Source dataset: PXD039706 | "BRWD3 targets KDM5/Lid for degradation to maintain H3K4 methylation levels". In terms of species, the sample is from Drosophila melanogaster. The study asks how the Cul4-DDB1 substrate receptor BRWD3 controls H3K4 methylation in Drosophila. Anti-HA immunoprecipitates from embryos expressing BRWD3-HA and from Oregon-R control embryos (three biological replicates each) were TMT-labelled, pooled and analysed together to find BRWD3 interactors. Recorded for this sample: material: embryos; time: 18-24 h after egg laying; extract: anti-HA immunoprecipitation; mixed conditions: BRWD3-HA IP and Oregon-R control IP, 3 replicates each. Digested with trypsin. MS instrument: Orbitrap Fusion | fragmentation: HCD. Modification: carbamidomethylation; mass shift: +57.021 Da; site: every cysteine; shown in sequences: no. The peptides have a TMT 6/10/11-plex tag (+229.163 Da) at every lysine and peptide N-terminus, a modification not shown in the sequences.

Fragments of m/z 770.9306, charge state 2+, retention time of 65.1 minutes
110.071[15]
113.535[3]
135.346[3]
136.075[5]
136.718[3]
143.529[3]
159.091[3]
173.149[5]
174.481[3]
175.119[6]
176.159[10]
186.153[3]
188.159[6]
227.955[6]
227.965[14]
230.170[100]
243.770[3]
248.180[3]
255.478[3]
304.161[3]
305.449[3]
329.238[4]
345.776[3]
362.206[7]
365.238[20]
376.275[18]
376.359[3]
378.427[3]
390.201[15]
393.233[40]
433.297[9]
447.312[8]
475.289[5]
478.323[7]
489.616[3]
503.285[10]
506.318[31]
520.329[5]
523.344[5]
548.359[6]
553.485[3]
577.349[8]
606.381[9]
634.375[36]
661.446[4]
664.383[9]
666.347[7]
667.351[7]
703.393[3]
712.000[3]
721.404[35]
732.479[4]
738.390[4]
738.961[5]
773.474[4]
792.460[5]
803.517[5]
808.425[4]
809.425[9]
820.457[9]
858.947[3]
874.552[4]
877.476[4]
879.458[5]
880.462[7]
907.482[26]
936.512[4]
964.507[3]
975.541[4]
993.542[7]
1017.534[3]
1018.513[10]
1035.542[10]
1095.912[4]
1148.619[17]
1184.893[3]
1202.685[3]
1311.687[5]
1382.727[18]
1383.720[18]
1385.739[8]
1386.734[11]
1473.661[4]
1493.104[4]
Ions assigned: 376.275 -> y(1) +K, 433.297 -> y(2) +G, 520.329 -> y(3) +S, 577.349 -> y(4) +G, 664.383 -> y(5) +S, 721.404 -> y(6) +G, 907.482 -> y(7) +W, 1035.542 -> y(8) +Q, 1148.619 -> y(9) +L, 393.233 -> b(1) +Y, 506.318 -> b(2) +L, 634.375 -> b(3) +Q, 820.457 -> b(4) +W, 877.476 -> b(5) +G, 964.507 -> b(6) +S, 703.393 -> y(6)-H2O, 1017.534 -> y(8)-H2O, 1018.513 -> y(8)-NH3, 365.238 -> a(1), 478.323 -> a(2), 606.381 -> a(3), 792.460 -> a(4), 936.512 -> a(6), 136.075 -> imm(Y), 159.091 -> imm(W), 230.170 -> tag ion
Sequence: YLQWGSGSGK
Certainty: 99%
Molecular formula: C65[13C]8H111N15[15N]2O19
Error: +1.0 ppm
Matched intensity: 57%
Bond coverage: 9 of 9
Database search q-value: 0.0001
Order not shown by the fragments: none